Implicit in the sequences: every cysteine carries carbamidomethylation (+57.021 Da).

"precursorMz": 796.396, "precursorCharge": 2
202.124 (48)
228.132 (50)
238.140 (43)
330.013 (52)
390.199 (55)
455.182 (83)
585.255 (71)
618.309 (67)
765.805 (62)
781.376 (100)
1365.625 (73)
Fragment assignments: 390.199 y3, 585.255 b5, 618.309 y5, 781.376 y6
Sequences that fit: {"[Acetyl]-AINEDLLYEVNEK": 0.90}
PTMs: acetylation on the N-terminus
Formula: C70H110N16O26
Calculated mass: 1590.7777 Da
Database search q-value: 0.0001
Protein: von Hippel-Lindau disease tumor suppressor-like (LOC113494439, A0A7E5VK39)
Residues: 2-14
Measured neutral mass: 1590.777 Da

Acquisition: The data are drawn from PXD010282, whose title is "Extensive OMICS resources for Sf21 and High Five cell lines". The study's record names Spodoptera frugiperda and Trichoplusia ni. Sample conditions: strain: High Five; material: cells; extract: tryptic peptides, high pH reversed-phase prefractionated; method: MaxQuant Andromeda peak list, HCD FTMS. enzyme=trypsin. Fragments with a clear isotope pattern were recalculated as singly charged ions.